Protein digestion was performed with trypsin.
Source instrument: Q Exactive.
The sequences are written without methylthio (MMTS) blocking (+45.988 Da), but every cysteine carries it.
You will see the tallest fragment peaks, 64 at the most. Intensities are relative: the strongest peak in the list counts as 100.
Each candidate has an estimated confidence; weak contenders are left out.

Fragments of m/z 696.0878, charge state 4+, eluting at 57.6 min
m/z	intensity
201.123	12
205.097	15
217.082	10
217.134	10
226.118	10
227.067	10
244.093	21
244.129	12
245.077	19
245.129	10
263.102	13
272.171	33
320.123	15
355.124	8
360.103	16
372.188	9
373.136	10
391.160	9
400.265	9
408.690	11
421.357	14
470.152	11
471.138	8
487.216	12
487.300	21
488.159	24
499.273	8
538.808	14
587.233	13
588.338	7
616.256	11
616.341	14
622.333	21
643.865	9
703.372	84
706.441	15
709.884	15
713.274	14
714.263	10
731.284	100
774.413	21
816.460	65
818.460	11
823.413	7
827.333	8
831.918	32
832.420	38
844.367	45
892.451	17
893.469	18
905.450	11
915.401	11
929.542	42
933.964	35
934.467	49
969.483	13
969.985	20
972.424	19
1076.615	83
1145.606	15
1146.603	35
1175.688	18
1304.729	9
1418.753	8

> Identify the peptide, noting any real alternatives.
DKQDEDIAGFDEDQVFLLSESKPR
Match probability: 0.99

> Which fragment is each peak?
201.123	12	int LS
205.097	15	int GF
217.082	10	int SE
217.134	10	n/a
226.118	10	b2-H2O
227.067	10	int DE-H2O
244.093	21	int QD
244.129	12	b2
245.077	19	int DE
245.129	10	n/a
263.102	13	int FD
272.171	33	y2
320.123	15	int GFD
355.124	8	int QDE-H2O
360.103	16	int DED
372.188	9	b3
373.136	10	int QDE
391.160	9	int AGFD
400.265	9	y3
408.690	11	n/a
421.357	14	n/a
470.152	11	n/a
471.138	8	n/a
487.216	12	b4
487.300	21	y4
488.159	24	int QDED
499.273	8	n/a
538.808	14	y9++
587.233	13	n/a
588.338	7	y10++
616.256	11	b5
616.341	14	y5
622.333	21	n/a
643.865	9	y11-NH3++
703.372	84	y6
706.441	15	n/a
709.884	15	y12++
713.274	14	b6-H2O
714.263	10	b6-NH3
731.284	100	b6
774.413	21	y13++
816.460	65	y7
818.460	11	n/a
823.413	7	y14-NH3++
827.333	8	b7-NH3
831.918	32	y14++
832.420	38	y14++ iso1
844.367	45	b7
892.451	17	n/a
893.469	18	n/a
905.450	11	y15++
915.401	11	b8
929.542	42	y8
933.964	35	y16++
934.467	49	y16++ iso1
969.483	13	y17++
969.985	20	y17++ iso1
972.424	19	b9
1076.615	83	y9
1145.606	15	n/a
1146.603	35	n/a
1175.688	18	y10
1304.729	9	n/a
1418.753	8	y12

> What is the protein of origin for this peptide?
LOW QUALITY PROTEIN: apolipophorins-like (LOC103505251, A0A3Q0IJI9), residues 3001 to 3024.